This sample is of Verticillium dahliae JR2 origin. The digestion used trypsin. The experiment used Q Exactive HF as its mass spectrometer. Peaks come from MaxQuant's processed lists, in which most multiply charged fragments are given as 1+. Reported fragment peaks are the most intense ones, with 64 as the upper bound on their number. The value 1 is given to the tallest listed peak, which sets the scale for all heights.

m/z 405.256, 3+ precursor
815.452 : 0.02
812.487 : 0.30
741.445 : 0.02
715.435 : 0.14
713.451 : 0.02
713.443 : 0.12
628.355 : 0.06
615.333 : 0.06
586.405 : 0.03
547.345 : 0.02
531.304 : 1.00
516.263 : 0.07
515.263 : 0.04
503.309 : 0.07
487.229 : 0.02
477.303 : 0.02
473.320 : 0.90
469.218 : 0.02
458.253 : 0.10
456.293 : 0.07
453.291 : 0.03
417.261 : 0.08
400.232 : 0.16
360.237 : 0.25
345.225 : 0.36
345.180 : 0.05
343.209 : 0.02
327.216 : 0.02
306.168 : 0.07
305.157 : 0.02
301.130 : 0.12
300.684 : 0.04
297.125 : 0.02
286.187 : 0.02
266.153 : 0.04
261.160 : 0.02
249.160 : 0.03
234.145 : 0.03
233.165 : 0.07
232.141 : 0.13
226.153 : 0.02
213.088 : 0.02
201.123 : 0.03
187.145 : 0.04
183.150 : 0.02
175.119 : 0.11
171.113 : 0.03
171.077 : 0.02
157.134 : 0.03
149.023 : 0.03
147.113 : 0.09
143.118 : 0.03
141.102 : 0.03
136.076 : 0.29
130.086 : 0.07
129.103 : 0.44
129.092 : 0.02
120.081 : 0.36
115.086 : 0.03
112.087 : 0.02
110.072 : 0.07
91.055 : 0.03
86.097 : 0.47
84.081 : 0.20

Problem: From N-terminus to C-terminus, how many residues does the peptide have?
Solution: Residue count: 10.

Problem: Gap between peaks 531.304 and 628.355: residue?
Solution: The gap amounts to 97.051; the matching residue is proline (P) at residue mass 97.053.

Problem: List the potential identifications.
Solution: {"FIRNPLLGRK": "confident"}

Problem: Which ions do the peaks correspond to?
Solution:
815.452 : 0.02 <?>
812.487 : 0.30 <?>
741.445 : 0.02 <b6>
715.435 : 0.14 <?>
713.451 : 0.02 <?>
713.443 : 0.12 <a6>
628.355 : 0.06 <b5>
615.333 : 0.06 <?>
586.405 : 0.03 <y5>
547.345 : 0.02 <?>
531.304 : 1.00 <b4>
516.263 : 0.07 <?>
515.263 : 0.04 <?>
503.309 : 0.07 <a4>
487.229 : 0.02 <?>
477.303 : 0.02 <y8++>
473.320 : 0.90 <y4>
469.218 : 0.02 <?>
458.253 : 0.10 <?>
456.293 : 0.07 <y4-NH3>
453.291 : 0.03 <?>
417.261 : 0.08 <b3>
400.232 : 0.16 <b3-NH3>
360.237 : 0.25 <y3>
345.225 : 0.36 <?>
345.180 : 0.05 <?>
343.209 : 0.02 <y3-NH3>
327.216 : 0.02 <internal LGR>
306.168 : 0.07 <b5-NH3++>
305.157 : 0.02 <?>
301.130 : 0.12 <?>
300.684 : 0.04 <?>
297.125 : 0.02 <?>
286.187 : 0.02 <y2-NH3>
266.153 : 0.04 <b4++>
261.160 : 0.02 <b2>
249.160 : 0.03 <?>
234.145 : 0.03 <?>
233.165 : 0.07 <a2>
232.141 : 0.13 <?>
226.153 : 0.02 <?>
213.088 : 0.02 <?>
201.123 : 0.03 <?>
187.145 : 0.04 <?>
183.150 : 0.02 <?>
175.119 : 0.11 <?>
171.113 : 0.03 <internal LG>
171.077 : 0.02 <?>
157.134 : 0.03 <?>
149.023 : 0.03 <?>
147.113 : 0.09 <y1>
143.118 : 0.03 <internal LG-CO>
141.102 : 0.03 <?>
136.076 : 0.29 <?>
130.086 : 0.07 <y1-NH3>
129.103 : 0.44 <y1-H2O>
129.092 : 0.02 <?>
120.081 : 0.36 <immonium F>
115.086 : 0.03 <?>
112.087 : 0.02 <immonium R-NH3>
110.072 : 0.07 <?>
91.055 : 0.03 <?>
86.097 : 0.47 <immonium L/I>
84.081 : 0.20 <immonium K-NH3>

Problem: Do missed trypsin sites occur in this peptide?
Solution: Uncut after R3 and R9; total 2.

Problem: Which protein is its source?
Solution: 40S ribosomal protein S24 (BJF96_g5231, A0A2J8E0P6), residues 15 to 24.

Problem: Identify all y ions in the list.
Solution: y1, y3, y4, y5 and y8.

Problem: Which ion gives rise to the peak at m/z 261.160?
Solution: Assignment for m/z 261.160: b2, i.e. the first 2 residues (FI), charge 1+.